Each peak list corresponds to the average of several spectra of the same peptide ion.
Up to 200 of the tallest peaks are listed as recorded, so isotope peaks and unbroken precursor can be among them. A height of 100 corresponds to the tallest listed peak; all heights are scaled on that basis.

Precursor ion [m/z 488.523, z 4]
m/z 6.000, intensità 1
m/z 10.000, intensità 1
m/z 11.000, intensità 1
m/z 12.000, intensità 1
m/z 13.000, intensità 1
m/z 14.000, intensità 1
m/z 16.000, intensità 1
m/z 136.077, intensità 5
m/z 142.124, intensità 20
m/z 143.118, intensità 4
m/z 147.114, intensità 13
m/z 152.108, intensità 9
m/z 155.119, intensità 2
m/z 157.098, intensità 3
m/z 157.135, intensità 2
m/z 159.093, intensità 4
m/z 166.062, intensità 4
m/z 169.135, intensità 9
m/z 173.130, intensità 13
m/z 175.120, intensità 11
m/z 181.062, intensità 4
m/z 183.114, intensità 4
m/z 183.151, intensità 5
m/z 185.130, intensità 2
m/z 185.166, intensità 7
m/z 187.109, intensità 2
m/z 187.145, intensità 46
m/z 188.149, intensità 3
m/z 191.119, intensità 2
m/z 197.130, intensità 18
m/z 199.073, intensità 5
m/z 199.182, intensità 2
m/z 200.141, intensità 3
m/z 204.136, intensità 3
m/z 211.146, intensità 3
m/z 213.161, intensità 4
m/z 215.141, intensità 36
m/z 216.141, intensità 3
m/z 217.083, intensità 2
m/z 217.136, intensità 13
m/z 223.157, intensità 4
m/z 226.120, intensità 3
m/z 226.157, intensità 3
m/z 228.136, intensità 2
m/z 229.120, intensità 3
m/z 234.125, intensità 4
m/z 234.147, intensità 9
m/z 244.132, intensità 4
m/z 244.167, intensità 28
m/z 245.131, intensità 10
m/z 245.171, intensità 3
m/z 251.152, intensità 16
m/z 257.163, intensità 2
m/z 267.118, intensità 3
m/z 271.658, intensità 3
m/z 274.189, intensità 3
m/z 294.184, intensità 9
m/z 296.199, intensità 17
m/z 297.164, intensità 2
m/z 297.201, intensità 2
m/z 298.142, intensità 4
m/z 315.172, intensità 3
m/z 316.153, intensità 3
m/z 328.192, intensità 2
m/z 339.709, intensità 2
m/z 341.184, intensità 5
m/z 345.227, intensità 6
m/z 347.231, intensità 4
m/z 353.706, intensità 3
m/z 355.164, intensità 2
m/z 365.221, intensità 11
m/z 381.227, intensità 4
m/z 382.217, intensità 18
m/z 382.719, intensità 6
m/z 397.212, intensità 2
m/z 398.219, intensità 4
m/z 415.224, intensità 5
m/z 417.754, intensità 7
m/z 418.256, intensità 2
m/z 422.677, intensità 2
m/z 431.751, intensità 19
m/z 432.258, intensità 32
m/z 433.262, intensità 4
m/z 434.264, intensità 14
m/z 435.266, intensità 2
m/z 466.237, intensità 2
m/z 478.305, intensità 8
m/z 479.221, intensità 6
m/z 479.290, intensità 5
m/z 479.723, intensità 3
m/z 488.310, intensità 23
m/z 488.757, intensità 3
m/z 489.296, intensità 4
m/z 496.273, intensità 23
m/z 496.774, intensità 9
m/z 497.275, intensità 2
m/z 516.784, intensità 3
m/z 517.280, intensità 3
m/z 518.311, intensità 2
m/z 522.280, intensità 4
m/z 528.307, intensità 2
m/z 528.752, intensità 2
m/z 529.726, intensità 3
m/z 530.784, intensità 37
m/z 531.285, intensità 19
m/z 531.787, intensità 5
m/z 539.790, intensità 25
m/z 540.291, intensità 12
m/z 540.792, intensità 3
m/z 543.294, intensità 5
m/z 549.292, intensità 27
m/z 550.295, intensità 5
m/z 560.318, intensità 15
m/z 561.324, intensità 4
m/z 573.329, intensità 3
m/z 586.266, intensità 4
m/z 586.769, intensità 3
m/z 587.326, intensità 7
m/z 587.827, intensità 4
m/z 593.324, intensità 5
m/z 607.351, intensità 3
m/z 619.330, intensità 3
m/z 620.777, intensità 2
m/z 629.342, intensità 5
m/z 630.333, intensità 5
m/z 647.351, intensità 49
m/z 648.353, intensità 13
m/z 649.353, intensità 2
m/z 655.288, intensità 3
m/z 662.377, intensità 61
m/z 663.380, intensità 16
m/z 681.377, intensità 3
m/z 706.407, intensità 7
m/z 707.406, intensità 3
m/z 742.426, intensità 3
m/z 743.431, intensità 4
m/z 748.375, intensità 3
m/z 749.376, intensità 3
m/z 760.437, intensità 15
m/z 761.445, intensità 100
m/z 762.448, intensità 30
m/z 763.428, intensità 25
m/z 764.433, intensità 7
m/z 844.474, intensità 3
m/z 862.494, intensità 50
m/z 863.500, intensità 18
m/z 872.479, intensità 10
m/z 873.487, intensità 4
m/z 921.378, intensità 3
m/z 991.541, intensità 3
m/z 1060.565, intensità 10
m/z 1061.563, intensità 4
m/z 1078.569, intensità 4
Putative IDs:
  HRVEALGVESLLSQSAVR - 99%
Mods: none
Formula: C83H143N27O27
Share of listed intensity explained: 39%
Bond coverage: 14 of 17
Order not fixed by the main ion series: H1-E4
Fragment annotation: y1+ 175.120; y2+ 274.189; y3+ 345.227; y4+ 432.258; y5+ 560.318; y6+ 647.351; y7+ 760.437; b4+ 522.280; b5+ 593.324; b5++ 297.164; b6+ 706.407; b6++ 353.706; b7+ 763.428; b7++ 382.217; b8+ 862.494; b8++ 431.751; b9+ 991.541; b9++ 496.273; b10+ 1078.569; b10++ 539.790; y2-NH3+ 257.163; y5-NH3+ 543.294; y5-H2O++ 271.658; y6-H2O+ 629.342; y6-H2O++ 315.172; y7-H2O+ 742.426; b10-H2O+ 1060.565; b10-H2O++ 530.784; b11-H2O++ 587.326; VES-H2O internal 298.142; VES internal 316.153; b7++ M+1 382.719; y4+ M+1 433.262; b9++ M+1 496.774; b9++ M+2 497.275; b10-H2O++ M+1 531.285; b10-H2O++ M+2 531.787; b10++ M+1 540.291; b10++ M+2 540.792; y5+ M+1 561.324; b11-H2O++ M+1 587.827; y6+ M+1 648.353; y6+ M+2 649.353; b6+ M+1 707.406; b7+ M+1 764.433; b8+ M+1 863.500; b10-H2O+ M+1 1061.563

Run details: The sample material stems from Escherichia coli. The method of fragmentation was HCD.